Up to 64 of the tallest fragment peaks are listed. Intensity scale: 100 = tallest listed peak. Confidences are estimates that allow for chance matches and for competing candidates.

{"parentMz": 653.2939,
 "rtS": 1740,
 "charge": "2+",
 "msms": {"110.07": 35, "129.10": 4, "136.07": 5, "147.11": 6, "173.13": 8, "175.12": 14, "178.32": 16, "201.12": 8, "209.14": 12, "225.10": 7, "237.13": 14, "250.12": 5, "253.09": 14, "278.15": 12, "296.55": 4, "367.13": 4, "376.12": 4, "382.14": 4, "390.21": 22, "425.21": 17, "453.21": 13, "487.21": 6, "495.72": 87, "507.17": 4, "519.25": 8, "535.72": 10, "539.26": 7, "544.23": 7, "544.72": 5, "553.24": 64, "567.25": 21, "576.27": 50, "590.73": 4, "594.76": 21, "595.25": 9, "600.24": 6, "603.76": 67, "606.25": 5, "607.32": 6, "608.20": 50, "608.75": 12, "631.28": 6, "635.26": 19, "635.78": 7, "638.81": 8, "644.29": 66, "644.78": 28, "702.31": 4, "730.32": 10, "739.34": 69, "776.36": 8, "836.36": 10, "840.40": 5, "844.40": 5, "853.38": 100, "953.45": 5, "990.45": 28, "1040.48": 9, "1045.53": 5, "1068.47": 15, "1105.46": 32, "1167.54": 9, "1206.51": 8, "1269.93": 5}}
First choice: VTDHNYGEGSAR
Assignment confidence: 99%
Theoretical neutral mass: 1304.5745 Da
Share of listed intensity explained: 74%
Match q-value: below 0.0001
Peak annotations: immonium H at 110.07, immonium Y at 136.07, a_2+ at 173.13, y_1+ at 175.12, b_2+ at 201.12, internal DH-CO at 225.10, internal DH at 253.09, internal DHN at 367.13, y_4+ at 390.21, a_4+ at 425.21, b_4+ at 453.21, b_9++ at 487.21, y_9++ at 495.72, y_5+ at 519.25, a_5+ at 539.26, y_10-H2O++ at 544.23, y_10-NH3++ at 544.72, y_10++ at 553.24, b_5+ at 567.25, y_6+ at 576.27, y_11-H2O++ at 594.76, y_11-NH3++ at 595.25, y_11++ at 603.76, prec-H2O++ at 644.29, prec-NH3++ at 644.78, b_6+ at 730.32, y_7+ at 739.34, y_8+ at 853.38, y_9+ at 990.45, y_10+ at 1105.46, y_11+ at 1206.51

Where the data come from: The study covers Yarrowia lipolytica and Rhodotorula toruloides. Conditions of this sample: strain: IFO0880; material: cells; method: label-free data-dependent acquisition, Orbitrap Fusion Lumos. The protein sample was treated with trypsin for digestion. Precursors were fragmented using HCD.